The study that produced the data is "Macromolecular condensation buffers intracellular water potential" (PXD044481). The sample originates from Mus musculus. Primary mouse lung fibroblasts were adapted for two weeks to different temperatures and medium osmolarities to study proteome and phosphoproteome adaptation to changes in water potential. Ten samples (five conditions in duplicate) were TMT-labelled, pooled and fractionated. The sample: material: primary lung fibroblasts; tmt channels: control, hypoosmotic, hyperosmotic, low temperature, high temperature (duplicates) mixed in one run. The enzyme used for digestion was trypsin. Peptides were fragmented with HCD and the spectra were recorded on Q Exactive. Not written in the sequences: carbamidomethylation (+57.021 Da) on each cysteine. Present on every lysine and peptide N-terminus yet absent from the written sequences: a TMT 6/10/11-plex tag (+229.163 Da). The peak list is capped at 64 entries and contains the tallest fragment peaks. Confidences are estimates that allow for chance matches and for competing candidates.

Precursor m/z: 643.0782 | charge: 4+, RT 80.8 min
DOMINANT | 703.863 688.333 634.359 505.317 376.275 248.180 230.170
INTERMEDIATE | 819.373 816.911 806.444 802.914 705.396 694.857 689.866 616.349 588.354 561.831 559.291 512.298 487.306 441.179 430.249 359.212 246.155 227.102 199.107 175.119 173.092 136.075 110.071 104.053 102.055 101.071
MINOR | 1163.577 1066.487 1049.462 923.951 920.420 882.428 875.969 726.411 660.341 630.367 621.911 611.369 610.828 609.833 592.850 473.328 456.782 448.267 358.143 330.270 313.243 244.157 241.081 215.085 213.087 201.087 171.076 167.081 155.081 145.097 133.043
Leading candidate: EAEEMTEKPEMTAEEK (prob. 99%)
Chemical formula: C100[13C]12H184N21[15N]3O39S2 | Calculated mass: 2568.2908 Da | Intensity explained: 71% | Backbone bonds with an ion: 14 of 15 | Taxon: Mus musculus | Observed mass: 2568.284 Da | Residues whose order the peaks leave open: P9-E10
Explained peaks: {"cleaved tag": 230.170, "b8++": 703.863, "y1": 376.275, "b4": 688.333, "y2": 505.317, "y3": 634.359, "imm M": 104.053, "int PE": 227.102, "b3": 559.291, "b10++": 816.911, "imm E": 102.055, "y4": 705.396, "b5": 819.373, "y2-H2O": 487.306, "int PE-CO": 199.107, "int TA": 173.092, "b1": 359.212, "b8-H2O++": 694.857, "b2": 430.249, "int TEK": 588.354, "y5": 806.444, "y3-H2O": 616.349, "b7": 1049.462, "a4": 660.341, "int TA-H2O": 155.081, "int AE": 201.087, "int TA-CO": 145.097, "b12-H2O++": 923.951, "int PEM": 358.143, "b11++": 882.428, "y2-H2O++": 244.157, "y11++": 875.969, "y8": 1163.577, "b6": 920.420}